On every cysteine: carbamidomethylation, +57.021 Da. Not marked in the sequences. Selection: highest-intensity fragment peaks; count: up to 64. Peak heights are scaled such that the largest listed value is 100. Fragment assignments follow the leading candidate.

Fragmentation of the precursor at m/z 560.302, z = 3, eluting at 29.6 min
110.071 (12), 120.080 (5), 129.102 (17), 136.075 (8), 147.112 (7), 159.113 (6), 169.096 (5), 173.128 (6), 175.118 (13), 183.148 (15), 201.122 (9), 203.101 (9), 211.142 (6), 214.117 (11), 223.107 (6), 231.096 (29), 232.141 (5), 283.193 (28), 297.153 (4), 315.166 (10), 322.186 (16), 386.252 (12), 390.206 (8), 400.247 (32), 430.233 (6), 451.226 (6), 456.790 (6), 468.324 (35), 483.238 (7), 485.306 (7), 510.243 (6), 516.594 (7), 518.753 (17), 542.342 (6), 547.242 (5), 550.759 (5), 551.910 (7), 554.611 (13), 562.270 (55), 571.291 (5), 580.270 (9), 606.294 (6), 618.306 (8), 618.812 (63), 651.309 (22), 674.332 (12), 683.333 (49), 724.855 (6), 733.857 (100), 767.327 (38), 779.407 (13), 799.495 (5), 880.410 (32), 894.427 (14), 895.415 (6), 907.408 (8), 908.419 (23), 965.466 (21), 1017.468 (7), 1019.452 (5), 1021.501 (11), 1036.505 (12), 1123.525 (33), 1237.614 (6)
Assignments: 110.071 imm(H), 136.075 imm(Y), 175.118 y(1)+, 232.141 y(2)+, 283.193 b(5)++, 400.247 b(7)++, 456.790 b(8)++, 468.324 b(4)+, 485.306 b(9)++, 547.242 y(5)+, 606.294 y(11)++, 767.327 y(7)+, 799.495 b(7)+, 880.410 y(8)+, 1017.468 y(9)+
What it could be:
* RIVVPPHLGYGEEGR [firm]
Chemical formula: C75H119N23O21
Calculated monoisotopic mass: 1677.8951 Da
Share of listed intensity explained: 24%
Protein match: Peptidyl-prolyl cis-trans isomerase FKBP9 (FKBP9, O95302)
Species: Homo sapiens
Precursor neutral mass: 1677.884 Da
Stretches of unproven order: R1-V4, G11-E13
Likely interfering peptide: GGVTEISAADKAEEFR, 3+, precursor 560.61. Ions: 214.117 b(3)+, 315.166 b(4)+, 322.186 y(2)+, 451.226 y(3)+, 580.270 y(4)+, 651.309 y(5)+, 894.427 y(7)+, 965.466 y(8)+, 1036.505 y(9)+, 1123.525 y(10)+

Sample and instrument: The origin of the sample is Homo sapiens. Proteomic analysis of colon biopsy tissue from ulcerative colitis patients, comparing responders and non-responders to infliximab, and severe versus mild disease without infliximab history. The aim is to identify candidate drug targets and predictors of non-response to infliximab. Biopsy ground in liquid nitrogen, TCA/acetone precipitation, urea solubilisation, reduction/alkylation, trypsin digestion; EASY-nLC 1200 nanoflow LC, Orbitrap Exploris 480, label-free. Experimental condition: material: colon biopsy tissue; clinical group: severe ulcerative colitis; treatment: none (no infliximab history). For digestion, trypsin was used. Instrument used: Orbitrap Exploris 480. Fragmentation used: HCD.